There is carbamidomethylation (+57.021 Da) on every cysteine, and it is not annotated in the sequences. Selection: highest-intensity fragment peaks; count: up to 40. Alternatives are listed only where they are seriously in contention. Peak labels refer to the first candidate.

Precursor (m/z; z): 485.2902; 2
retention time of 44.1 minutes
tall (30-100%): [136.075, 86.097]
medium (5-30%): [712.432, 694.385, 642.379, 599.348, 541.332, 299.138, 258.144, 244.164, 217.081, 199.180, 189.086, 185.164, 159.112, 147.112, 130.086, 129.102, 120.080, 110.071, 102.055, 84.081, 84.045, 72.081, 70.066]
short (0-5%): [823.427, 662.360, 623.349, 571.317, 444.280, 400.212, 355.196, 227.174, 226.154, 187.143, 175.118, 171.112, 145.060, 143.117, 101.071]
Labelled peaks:
70.066 Imm-P
84.045 Imm-Q-NH3
84.081 Imm-K-NH3
86.097 Imm-L/I
101.071 Imm-Q
129.102 y1-H2O
130.086 y1-NH3
143.117 internal GL-CO
145.060 b2
147.112 y1
171.112 internal GL
199.180 internal LL-CO
226.154 y2-H2O
227.174 internal LL
244.164 y2
258.144 b3
355.196 y3-NH3
599.348 y5
712.432 y6
Match: SGLLINQPK
Confidence: 99%
Monoisotopic mass: 968.5655 Da
Intensity explained: 60%
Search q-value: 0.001
Taxon: Sparus aurata
Precursor neutral mass: 968.566 Da
Peptide ends: one end was not made by the enzyme

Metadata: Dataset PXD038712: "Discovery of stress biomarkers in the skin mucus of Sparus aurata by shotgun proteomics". In terms of species, the sample is from Sparus aurata. Enzymatic digestion was performed using trypsin. The data come from Q Exactive.